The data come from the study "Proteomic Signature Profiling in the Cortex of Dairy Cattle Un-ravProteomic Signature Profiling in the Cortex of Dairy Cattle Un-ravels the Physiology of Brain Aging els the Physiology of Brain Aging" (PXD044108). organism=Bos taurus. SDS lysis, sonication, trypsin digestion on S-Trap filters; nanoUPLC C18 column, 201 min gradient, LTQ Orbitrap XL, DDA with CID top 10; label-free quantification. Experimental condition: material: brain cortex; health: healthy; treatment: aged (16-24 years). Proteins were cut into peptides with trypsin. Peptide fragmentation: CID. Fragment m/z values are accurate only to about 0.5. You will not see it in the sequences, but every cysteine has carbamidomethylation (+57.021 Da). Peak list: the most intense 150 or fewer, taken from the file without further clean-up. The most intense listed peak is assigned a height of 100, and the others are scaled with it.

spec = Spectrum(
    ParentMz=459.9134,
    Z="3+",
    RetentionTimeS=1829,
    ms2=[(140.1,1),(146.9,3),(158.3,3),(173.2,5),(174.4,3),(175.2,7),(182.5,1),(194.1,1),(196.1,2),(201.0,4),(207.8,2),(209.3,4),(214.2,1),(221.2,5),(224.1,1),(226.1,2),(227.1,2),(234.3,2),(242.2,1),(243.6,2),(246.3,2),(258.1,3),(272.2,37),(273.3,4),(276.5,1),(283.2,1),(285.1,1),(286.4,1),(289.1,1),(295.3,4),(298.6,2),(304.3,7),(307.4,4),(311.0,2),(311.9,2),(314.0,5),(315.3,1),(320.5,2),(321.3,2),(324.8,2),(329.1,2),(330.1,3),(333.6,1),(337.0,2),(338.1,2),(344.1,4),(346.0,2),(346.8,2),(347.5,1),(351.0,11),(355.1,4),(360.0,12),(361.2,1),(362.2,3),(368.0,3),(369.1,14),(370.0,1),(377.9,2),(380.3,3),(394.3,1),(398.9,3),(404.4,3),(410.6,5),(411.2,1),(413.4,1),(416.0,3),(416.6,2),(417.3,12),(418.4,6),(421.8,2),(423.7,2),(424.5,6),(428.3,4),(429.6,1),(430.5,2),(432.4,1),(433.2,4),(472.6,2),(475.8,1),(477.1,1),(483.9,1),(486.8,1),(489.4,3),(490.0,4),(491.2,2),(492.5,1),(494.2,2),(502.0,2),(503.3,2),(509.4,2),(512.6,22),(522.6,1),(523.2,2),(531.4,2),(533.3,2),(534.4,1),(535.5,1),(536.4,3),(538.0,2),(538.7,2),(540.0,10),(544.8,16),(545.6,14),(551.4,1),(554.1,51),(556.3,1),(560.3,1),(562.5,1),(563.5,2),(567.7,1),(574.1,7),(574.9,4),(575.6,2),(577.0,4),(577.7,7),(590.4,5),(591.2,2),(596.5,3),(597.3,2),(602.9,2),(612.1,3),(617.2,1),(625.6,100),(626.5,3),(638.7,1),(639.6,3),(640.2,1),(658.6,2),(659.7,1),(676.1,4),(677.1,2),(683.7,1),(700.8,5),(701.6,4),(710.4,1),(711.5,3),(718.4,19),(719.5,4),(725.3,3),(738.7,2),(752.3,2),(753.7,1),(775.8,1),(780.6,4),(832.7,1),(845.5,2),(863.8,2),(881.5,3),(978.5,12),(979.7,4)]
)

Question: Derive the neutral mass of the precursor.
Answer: Using (m/z − 1.00728) × 3, the mass is 1376.718 Da.

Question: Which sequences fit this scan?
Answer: {"KPESRPGPQEPR": "99%"}

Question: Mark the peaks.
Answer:
625.6	y11++
554.1	b10++
272.2	y2
512.6	y9++
544.8	b10-H2O++
417.3	y11+++
175.2	y1
355.1	b3
226.1	b2
752.3	b7